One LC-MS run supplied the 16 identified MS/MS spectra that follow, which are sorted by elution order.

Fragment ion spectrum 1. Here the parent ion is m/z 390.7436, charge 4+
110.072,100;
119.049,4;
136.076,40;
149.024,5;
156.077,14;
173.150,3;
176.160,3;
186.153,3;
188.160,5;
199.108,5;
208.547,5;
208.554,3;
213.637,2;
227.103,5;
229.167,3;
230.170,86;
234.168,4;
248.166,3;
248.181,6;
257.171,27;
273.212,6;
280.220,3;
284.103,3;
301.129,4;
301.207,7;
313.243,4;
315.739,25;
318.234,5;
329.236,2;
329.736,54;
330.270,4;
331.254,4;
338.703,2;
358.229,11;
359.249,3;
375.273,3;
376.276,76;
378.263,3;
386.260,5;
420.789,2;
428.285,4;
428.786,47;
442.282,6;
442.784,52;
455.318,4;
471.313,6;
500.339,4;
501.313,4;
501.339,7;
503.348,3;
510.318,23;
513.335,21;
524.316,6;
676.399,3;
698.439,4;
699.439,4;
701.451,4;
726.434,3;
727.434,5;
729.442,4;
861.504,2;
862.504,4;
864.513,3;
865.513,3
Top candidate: [TMT6plex]-AK[TMT6plex]PEYHK[TMT6plex] 0.99
Marked peaks: y1 = 376.28, y2 = 513.34, y2++ = 257.17, y3 = 676.40, y3++ = 338.70, b1 = 301.21, b2++ = 329.74, b3++ = 378.26, b4++ = 442.78, b5++ = 524.32, y1-NH3 = 359.25, a1 = 273.21, int PE-CO = 199.11, int PE = 227.10, int YH = 301.13, int K[TMT6plex]P = 455.32, immonium H = 110.07, immonium Y = 136.08, cleaved tag = 230.17

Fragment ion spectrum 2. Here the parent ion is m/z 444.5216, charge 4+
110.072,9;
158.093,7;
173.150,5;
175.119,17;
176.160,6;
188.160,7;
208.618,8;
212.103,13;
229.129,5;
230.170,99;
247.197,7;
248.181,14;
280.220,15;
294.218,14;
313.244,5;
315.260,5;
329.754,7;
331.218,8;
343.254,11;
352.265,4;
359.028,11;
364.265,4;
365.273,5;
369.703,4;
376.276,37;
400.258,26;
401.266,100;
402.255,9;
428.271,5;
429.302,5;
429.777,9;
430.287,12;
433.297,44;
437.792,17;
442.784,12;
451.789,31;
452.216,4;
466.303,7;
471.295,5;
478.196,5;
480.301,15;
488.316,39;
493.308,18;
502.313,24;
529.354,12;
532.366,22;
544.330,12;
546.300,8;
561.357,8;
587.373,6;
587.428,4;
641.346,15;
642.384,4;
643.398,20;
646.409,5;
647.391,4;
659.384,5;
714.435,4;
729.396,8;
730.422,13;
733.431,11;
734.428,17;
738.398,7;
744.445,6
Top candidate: [TMT6plex]-K[TMT6plex]VDTTPNQGK[TMT6plex] 0.99
Marked peaks: y1 = 376.28, y2 = 433.30, y3 = 561.36, b1 = 587.43, b1++ = 294.22, b3++ = 401.27, b4++ = 451.79, b5++ = 502.31, y3-NH3 = 544.33, b4-H2O++ = 442.78, b5-H2O++ = 493.31, cleaved tag = 230.17

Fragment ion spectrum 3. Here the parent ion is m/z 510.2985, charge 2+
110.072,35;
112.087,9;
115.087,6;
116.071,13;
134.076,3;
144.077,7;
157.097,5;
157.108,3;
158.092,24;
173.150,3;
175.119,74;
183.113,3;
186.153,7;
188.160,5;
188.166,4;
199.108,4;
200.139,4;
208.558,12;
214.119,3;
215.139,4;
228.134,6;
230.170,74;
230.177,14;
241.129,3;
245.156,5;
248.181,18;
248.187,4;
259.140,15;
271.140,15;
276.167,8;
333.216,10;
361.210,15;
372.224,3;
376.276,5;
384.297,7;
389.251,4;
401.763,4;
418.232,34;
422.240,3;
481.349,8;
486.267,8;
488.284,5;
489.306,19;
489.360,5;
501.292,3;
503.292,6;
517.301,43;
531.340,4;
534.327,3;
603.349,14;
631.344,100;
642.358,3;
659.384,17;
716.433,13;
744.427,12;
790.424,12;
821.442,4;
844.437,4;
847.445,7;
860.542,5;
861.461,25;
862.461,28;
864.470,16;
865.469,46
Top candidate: [TMT6plex]-MGVNLTR 0.99
Marked peaks: y1 = 175.12, y2 = 276.17, y3 = 389.25, y4 = 503.29, y6 = 659.38, b1 = 361.21, b2 = 418.23, b3 = 517.30, b4 = 631.34, b5 = 744.43, y1-H2O = 157.11, y1-NH3 = 158.09, y2-NH3 = 259.14, y3-NH3 = 372.22, y4-NH3 = 486.27, y6-NH3 = 642.36, a1 = 333.22, a3 = 489.31, a4 = 603.35, a5 = 716.43, parent-H2O++ = 501.29, int GV = 157.10, int NL-CO = 200.14, int VN = 214.12, int LT = 215.14, int NL = 228.13, int GVN = 271.14, immonium R-NH3 = 112.09, cleaved tag = 230.17

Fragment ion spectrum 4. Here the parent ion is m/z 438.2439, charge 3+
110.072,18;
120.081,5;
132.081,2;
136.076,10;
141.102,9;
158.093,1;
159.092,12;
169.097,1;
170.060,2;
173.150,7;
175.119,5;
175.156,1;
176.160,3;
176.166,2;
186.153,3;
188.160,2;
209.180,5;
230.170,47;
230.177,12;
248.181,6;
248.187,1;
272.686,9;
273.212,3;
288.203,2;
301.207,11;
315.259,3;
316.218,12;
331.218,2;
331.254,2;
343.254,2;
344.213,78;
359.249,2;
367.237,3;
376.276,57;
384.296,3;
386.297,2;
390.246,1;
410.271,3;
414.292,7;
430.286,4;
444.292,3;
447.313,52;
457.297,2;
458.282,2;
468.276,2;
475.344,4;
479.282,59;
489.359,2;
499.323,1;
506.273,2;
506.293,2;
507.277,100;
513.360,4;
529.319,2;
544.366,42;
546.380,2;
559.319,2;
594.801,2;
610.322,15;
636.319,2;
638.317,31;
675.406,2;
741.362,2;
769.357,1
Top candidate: [TMT6plex]-NYMMPAK[TMT6plex] 0.99
Marked peaks: y1 = 376.28, y2 = 447.31, y3 = 544.37, y3++ = 272.69, y4 = 675.41, b1 = 344.21, b2 = 507.28, b3 = 638.32, b4 = 769.36, y1-NH3 = 359.25, y2-NH3 = 430.29, a1 = 316.22, a2 = 479.28, a3 = 610.32, a4 = 741.36, int PA-CO = 141.10, int PA = 169.10, immonium Y = 136.08, cleaved tag = 230.17

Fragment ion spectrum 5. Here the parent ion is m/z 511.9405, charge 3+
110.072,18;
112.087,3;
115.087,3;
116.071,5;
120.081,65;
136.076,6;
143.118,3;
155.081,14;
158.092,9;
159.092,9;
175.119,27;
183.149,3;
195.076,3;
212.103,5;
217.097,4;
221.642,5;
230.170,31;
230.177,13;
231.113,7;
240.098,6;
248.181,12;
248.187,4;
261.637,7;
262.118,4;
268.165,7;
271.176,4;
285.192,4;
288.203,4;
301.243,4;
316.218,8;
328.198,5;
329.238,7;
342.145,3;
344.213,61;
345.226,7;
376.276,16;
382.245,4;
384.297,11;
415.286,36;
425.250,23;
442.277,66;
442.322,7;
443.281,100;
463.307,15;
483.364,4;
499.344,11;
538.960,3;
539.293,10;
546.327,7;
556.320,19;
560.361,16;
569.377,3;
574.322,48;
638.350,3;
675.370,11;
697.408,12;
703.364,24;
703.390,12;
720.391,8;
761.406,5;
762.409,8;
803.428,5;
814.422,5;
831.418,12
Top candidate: [TMT6plex]-NVMEQFNPGLR 0.99
Marked peaks: y1 = 175.12, y2 = 288.20, y3 = 345.23, y4 = 442.28, y4++ = 221.64, y5 = 556.32, y6 = 703.39, b1 = 344.21, b2 = 443.28, b3 = 574.32, b4 = 703.36, b5 = 831.42, y1-NH3 = 158.09, y2-NH3 = 271.18, y3-NH3 = 328.20, y4-NH3 = 425.25, y5-NH3 = 539.29, y7-NH3 = 814.42, a1 = 316.22, a2 = 415.29, a3 = 546.33, a4 = 675.37, a5 = 803.43, int PG = 155.08, int NP = 212.10, int FN = 262.12, int PGL = 268.17, immonium R-NH3 = 112.09, immonium F = 120.08, cleaved tag = 230.17

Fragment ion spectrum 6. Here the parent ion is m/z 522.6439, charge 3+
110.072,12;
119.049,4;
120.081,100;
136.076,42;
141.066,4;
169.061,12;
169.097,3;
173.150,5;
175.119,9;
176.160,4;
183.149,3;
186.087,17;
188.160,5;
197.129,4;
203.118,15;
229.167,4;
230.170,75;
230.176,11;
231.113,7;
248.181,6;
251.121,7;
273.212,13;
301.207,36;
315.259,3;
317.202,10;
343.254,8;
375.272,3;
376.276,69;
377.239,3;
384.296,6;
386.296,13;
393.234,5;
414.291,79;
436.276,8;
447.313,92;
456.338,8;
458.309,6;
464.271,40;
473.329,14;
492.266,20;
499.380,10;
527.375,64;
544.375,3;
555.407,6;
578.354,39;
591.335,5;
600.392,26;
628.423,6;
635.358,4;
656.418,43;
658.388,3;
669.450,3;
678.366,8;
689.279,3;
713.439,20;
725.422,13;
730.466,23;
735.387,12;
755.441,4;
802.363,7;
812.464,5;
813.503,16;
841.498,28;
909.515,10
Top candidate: [TMT6plex]-ALIEGQFMAK[TMT6plex] 0.99
Marked peaks: y1 = 376.28, y2 = 447.31, y3 = 578.35, y4 = 725.42, b1 = 301.21, b2 = 414.29, b3 = 527.38, b4 = 656.42, b5 = 713.44, b6 = 841.50, a1 = 273.21, a2 = 386.30, a3 = 499.38, a4 = 628.42, a6 = 813.50, int GQ = 186.09, immonium F = 120.08, cleaved tag = 230.17

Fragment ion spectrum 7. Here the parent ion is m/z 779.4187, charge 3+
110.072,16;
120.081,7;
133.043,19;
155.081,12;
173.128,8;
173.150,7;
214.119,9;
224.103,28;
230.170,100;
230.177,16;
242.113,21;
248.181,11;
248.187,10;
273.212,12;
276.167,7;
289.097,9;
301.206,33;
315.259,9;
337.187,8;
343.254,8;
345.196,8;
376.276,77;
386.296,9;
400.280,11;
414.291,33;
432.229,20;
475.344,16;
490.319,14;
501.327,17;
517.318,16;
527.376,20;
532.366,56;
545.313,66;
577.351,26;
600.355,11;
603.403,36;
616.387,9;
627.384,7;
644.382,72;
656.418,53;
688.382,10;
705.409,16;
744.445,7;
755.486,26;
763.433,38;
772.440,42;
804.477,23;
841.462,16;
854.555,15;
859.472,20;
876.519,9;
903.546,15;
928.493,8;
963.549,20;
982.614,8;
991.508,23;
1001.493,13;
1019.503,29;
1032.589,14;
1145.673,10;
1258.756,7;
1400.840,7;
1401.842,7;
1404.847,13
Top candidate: [TMT6plex]-DSLVQSC[Carbamidomethyl]PGSLSLC[Carbamidomethyl]AGVK[TMT6plex] 0.99
Marked peaks: y1 = 376.28, y2 = 475.34, y3 = 532.37, y4 = 603.40, y5 = 763.43, y6 = 876.52, y7 = 963.55, b1 = 345.20, b2 = 432.23, b3 = 545.31, b4 = 644.38, b5 = 772.44, b6 = 859.47, b7 = 1019.50, b6-H2O = 841.46, b7-H2O = 1001.49, a3 = 517.32, a4 = 616.39, a5 = 744.45, a7 = 991.51, int PG = 155.08, int PGS-H2O = 224.10, int PGS = 242.11, int C[Carbamidomethyl]AG = 289.10, immonium C(cam) = 133.04, cleaved tag = 230.17
Probably mixed in: [TMT6plex]-ALLEVVQSGGK[TMT6plex], charge 2, m/z 779.98; its peaks: b2 = 414.29, y3 = 490.32, b3 = 527.38, y4 = 577.35, b4 = 656.42, y5 = 705.41, b5 = 755.49, y6 = 804.48, b6 = 854.56, y7 = 903.55, b7 = 982.61, y8 = 1032.59, y9 = 1145.67, y10 = 1258.76

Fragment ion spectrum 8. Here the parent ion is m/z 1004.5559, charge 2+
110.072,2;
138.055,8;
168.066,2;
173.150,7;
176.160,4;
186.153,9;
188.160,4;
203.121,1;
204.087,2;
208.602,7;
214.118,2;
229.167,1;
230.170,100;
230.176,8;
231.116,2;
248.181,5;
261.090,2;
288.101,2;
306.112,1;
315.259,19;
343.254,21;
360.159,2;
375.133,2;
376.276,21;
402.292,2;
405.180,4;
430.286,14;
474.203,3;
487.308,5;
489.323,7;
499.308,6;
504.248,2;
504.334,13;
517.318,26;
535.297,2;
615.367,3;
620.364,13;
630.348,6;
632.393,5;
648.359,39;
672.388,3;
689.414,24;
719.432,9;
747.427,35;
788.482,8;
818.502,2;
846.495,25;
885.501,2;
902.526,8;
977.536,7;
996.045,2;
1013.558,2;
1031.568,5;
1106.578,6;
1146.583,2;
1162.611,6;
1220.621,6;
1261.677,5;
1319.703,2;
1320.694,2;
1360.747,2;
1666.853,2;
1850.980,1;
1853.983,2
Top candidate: [TMT6plex]-ISSMVVMENVGQQK[TMT6plex] 0.99
Marked peaks: y1 = 376.28, y2 = 504.33, y3 = 632.39, y4 = 689.41, y5 = 788.48, y6 = 902.53, y7 = 1031.57, y8 = 1162.61, y9 = 1261.68, y10 = 1360.75, b1 = 343.25, b2 = 430.29, b3 = 517.32, b4 = 648.36, b5 = 747.43, b6 = 846.50, b7 = 977.54, b8 = 1106.58, b9 = 1220.62, y2-NH3 = 487.31, y3-NH3 = 615.37, y4-NH3 = 672.39, y6-NH3 = 885.50, y7-H2O = 1013.56, b3-H2O = 499.31, b4-H2O = 630.35, a1 = 315.26, a2 = 402.29, a3 = 489.32, a4 = 620.36, a5 = 719.43, a6 = 818.50, parent-NH3++ = 996.05, int MV-CO = 203.12, int NV = 214.12, int MV = 231.12, int ME = 261.09, int SSM-H2O = 288.10, int SSM = 306.11, int VME = 360.16, int MEN = 375.13, int SSMV = 405.18, int VMEN = 474.20, cleaved tag = 230.17

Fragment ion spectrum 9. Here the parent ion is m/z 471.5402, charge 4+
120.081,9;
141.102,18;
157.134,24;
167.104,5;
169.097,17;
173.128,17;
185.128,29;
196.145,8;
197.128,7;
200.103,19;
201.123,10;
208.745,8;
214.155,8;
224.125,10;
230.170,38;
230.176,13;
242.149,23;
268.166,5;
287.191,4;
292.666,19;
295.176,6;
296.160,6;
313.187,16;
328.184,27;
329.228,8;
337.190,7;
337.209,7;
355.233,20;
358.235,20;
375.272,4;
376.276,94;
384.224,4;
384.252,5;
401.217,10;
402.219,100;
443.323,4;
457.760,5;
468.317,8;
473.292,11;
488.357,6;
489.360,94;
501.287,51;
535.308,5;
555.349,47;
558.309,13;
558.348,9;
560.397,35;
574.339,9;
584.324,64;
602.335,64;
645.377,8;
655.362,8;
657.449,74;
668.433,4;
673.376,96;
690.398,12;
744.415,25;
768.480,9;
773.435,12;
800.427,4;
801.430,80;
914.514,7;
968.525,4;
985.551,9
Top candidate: [TMT6plex]-GDVTAQIALQPALK[TMT6plex] 0.99
Marked peaks: y1 = 376.28, y2 = 489.36, y3 = 560.40, y4 = 657.45, y4++ = 329.23, b1 = 287.19, b2 = 402.22, b3 = 501.29, b4 = 602.34, b5 = 673.38, b6 = 801.43, b7 = 914.51, b8 = 985.55, y5-NH3 = 768.48, b4-H2O = 584.32, b5-H2O = 655.36, b8-NH3 = 968.53, a3 = 473.29, a4 = 574.34, a5 = 645.38, a6 = 773.44, int PA-CO = 141.10, int IA-CO = 157.13, int PA = 169.10, int VT-CO = 173.13, int IA = 185.13, int AQ = 200.10, int VT = 201.12, int QI-CO = 214.16, int QI = 242.15, int AQI = 313.19, int AQIA = 384.22, cleaved tag = 230.17

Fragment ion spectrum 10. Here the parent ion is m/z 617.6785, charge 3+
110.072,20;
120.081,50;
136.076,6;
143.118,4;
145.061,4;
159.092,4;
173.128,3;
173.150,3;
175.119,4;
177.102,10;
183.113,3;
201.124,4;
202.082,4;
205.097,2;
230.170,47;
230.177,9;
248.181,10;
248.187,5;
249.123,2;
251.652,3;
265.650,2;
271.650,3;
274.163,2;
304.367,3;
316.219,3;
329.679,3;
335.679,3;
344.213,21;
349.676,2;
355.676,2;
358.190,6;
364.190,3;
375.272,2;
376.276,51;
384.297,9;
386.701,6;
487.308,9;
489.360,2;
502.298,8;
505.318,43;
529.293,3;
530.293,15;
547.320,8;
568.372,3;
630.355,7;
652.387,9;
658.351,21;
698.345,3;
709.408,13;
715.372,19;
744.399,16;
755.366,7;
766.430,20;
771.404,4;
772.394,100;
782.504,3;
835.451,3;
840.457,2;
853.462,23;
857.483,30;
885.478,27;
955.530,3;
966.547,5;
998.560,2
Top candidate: [TMT6plex]-NWQGGILSGGFEK[TMT6plex] 0.99
Marked peaks: y1 = 376.28, y2 = 505.32, y3 = 652.39, y4 = 709.41, y5 = 766.43, y6 = 853.46, y7 = 966.55, b1 = 344.21, b2 = 530.29, b3 = 658.35, b4 = 715.37, b5 = 772.39, b6 = 885.48, b7 = 998.56, y2-H2O = 487.31, y6-H2O = 835.45, b4-NH3 = 698.35, b5-NH3 = 755.37, a1 = 316.22, a2 = 502.30, a3 = 630.36, a5 = 744.40, a6 = 857.48, int SG = 145.06, int LS-CO = 173.13, int GF-CO = 177.10, int LS-H2O = 183.11, int LS = 201.12, int SGG = 202.08, int GF = 205.10, immonium F = 120.08, immonium W = 159.09, cleaved tag = 230.17

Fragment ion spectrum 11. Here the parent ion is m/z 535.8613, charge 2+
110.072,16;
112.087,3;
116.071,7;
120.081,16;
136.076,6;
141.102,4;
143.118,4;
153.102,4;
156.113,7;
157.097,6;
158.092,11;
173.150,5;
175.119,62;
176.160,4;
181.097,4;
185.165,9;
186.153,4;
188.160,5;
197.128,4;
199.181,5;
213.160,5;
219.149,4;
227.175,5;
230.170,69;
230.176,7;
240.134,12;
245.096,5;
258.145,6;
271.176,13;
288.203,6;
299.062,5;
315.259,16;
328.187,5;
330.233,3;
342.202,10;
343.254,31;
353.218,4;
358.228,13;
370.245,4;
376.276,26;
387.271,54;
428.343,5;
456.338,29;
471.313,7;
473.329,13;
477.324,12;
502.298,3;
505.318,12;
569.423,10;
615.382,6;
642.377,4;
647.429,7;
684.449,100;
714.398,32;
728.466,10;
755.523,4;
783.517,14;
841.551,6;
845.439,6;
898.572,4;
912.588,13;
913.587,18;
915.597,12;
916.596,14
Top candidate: [TMT6plex]-LIIDVIR 0.99
Marked peaks: y1 = 175.12, y2 = 288.20, y3 = 387.27, y4 = 502.30, y5 = 615.38, y6 = 728.47, b1 = 343.25, b2 = 456.34, b3 = 569.42, b4 = 684.45, b5 = 783.52, y1-NH3 = 158.09, y2-NH3 = 271.18, y3-NH3 = 370.25, a1 = 315.26, a2 = 428.34, a5 = 755.52, int VI-CO = 185.17, int II-CO = 199.18, int VI = 213.16, int II = 227.18, int IDV = 328.19, int IID = 342.20, immonium R-NH3 = 112.09, cleaved tag = 230.17

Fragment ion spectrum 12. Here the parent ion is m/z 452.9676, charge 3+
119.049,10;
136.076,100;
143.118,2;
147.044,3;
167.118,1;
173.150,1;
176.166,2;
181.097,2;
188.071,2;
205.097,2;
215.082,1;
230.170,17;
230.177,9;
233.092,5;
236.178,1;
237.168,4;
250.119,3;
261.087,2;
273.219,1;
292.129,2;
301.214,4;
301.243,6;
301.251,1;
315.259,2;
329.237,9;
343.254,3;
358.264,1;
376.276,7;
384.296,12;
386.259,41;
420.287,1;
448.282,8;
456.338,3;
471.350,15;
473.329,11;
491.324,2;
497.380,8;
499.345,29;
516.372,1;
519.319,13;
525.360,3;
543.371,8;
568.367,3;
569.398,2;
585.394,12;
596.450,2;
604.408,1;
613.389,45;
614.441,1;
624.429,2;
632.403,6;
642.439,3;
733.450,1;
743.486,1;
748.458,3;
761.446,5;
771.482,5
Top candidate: [TMT6plex]-ILSVELPK[TMT6plex] 0.90
Marked peaks: y1 = 376.28, y2 = 473.33, y2++ = 237.17, b1 = 343.25, b2 = 456.34, b3 = 543.37, b4 = 642.44, b5 = 771.48, y1-H2O = 358.26, b3-H2O = 525.36, b4-H2O = 624.43, a1 = 315.26, a4 = 614.44, a5 = 743.49, cleaved tag = 230.17

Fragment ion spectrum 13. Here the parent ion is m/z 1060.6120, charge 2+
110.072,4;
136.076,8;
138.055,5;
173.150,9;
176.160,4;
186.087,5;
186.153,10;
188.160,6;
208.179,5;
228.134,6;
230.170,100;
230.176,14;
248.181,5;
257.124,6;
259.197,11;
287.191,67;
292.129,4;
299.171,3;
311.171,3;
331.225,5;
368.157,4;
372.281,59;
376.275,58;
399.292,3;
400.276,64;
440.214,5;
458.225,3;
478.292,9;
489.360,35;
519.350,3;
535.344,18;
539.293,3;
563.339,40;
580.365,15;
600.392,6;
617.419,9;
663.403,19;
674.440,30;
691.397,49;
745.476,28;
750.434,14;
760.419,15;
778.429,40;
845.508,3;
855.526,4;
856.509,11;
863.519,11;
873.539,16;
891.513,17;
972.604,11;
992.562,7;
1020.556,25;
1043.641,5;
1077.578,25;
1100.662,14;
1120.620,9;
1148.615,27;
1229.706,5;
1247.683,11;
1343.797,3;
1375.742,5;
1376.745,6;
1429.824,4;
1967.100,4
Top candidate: [TMT6plex]-GIYQSLEGAVQAGQLK[TMT6plex] 0.99
Marked peaks: y1 = 376.28, y2 = 489.36, y3 = 617.42, y4 = 674.44, y5 = 745.48, y6 = 873.54, y7 = 972.60, y8 = 1043.64, y9 = 1100.66, y10 = 1229.71, y12 = 1429.82, b1 = 287.19, b2 = 400.28, b3 = 563.34, b4 = 691.40, b5 = 778.43, b6 = 891.51, b7 = 1020.56, b8 = 1077.58, b9 = 1148.62, b10 = 1247.68, b11 = 1375.74, y3-NH3 = 600.39, y6-NH3 = 856.51, b5-H2O = 760.42, a1 = 259.20, a2 = 372.28, a3 = 535.34, a4 = 663.40, a5 = 750.43, a6 = 863.52, a7 = 992.56, a9 = 1120.62, int GQ = 186.09, int VQ = 228.13, int QAG = 257.12, int YQ = 292.13, int AVQ = 299.17, int QSLE = 458.23, immonium Y = 136.08, cleaved tag = 230.17, b11 M+1 = 1376.75

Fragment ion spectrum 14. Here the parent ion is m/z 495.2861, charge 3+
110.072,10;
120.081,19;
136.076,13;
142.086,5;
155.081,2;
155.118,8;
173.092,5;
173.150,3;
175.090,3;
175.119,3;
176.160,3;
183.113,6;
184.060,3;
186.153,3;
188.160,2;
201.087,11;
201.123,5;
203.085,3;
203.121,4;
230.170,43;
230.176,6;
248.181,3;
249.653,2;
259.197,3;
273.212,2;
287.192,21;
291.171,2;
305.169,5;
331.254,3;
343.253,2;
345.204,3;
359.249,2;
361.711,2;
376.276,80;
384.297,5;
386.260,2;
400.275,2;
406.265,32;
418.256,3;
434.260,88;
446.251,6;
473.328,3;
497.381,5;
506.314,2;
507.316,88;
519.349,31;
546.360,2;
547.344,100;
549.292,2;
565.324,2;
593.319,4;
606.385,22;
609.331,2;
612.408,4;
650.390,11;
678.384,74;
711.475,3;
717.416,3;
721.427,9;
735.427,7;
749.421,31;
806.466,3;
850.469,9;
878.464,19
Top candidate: [TMT6plex]-GFIMAEVMK[TMT6plex] 0.99
Marked peaks: y1 = 376.28, y2 = 507.32, y3 = 606.39, y4 = 735.43, y5 = 806.47, b1 = 287.19, b2 = 434.26, b3 = 547.34, b4 = 678.38, b5 = 749.42, b6 = 878.46, y1-NH3 = 359.25, y4-H2O = 717.42, a1 = 259.20, a2 = 406.27, a3 = 519.35, a4 = 650.39, a5 = 721.43, a6 = 850.47, int AE-CO = 173.09, int MA-CO = 175.09, int AE = 201.09, int MA = 203.09, immonium F = 120.08, cleaved tag = 230.17

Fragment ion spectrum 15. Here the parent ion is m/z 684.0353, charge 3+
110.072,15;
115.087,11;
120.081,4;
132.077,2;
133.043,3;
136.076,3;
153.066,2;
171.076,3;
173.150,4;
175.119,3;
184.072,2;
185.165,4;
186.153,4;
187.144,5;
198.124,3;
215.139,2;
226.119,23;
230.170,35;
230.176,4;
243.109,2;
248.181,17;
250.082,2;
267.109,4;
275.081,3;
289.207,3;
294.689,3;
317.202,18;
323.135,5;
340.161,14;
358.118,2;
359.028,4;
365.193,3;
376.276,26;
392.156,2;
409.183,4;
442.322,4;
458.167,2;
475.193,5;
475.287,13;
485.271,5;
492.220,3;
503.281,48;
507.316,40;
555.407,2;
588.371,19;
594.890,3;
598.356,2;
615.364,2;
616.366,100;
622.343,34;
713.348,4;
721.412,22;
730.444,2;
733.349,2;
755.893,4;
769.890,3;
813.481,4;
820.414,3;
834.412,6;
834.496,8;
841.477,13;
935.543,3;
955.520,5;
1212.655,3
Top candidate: [TMT6plex]-SWLPQNC[Carbamidomethyl]TLVDMK[TMT6plex] 0.99
Marked peaks: y1 = 376.28, y2 = 507.32, y3 = 622.34, y4 = 721.41, y5 = 834.50, y6 = 935.54, b1 = 317.20, b2 = 503.28, b3 = 616.37, b5 = 841.48, b6 = 955.52, b2-H2O = 485.27, b3-H2O = 598.36, a1 = 289.21, a2 = 475.29, a3 = 588.37, a5 = 813.48, int TL-CO = 187.14, int PQ-CO = 198.12, int TL = 215.14, int PQ = 226.12, int QN = 243.11, int NC[Carbamidomethyl] = 275.08, int PQN = 340.16, immonium C(cam) = 133.04, cleaved tag = 230.17

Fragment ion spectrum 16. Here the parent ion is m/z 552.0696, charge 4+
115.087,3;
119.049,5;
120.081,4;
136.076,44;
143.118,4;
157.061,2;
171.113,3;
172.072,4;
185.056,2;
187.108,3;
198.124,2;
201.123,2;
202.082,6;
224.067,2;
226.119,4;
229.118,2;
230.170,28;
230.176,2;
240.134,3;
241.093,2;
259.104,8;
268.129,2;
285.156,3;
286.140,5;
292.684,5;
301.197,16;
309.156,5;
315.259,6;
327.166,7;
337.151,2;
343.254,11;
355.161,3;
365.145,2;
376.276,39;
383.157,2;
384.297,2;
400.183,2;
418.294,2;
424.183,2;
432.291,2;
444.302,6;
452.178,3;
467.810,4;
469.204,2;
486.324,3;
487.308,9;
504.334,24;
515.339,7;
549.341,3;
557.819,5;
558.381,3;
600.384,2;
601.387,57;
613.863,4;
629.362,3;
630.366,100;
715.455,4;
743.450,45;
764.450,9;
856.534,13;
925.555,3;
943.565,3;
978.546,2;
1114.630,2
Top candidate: [TMT6plex]-ITADLLSNGIDVYPQK[TMT6plex] 0.99
Marked peaks: y1 = 376.28, y2 = 504.33, y3 = 601.39, y3++ = 301.20, y4 = 764.45, y6 = 978.55, b1 = 343.25, b2 = 444.30, b3 = 515.34, b4 = 630.37, b5 = 743.45, b6 = 856.53, b7 = 943.57, b9 = 1114.63, y2-H2O = 486.32, y2-NH3 = 487.31, y3-NH3++ = 292.68, b7-H2O = 925.56, a1 = 315.26, a5 = 715.46, int GI-CO = 143.12, int GI = 171.11, int NG = 172.07, int PQ-CO = 198.12, int LS = 201.12, int SN = 202.08, int PQ = 226.12, int DL = 229.12, int SNG-H2O = 241.09, int SNG = 259.10, int NGI = 285.16, int GID = 286.14, int NGID = 400.18, immonium Y = 136.08, cleaved tag = 230.17

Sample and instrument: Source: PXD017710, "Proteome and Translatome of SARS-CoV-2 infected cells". In terms of species, the sample is from Homo sapiens. Recorded for this sample: run type: fraction series; material: cells; fraction: 6. Protein digestion was performed with trypsin. The mass spectrometer used was Q Exactive HF, with HCD as the fragmentation method.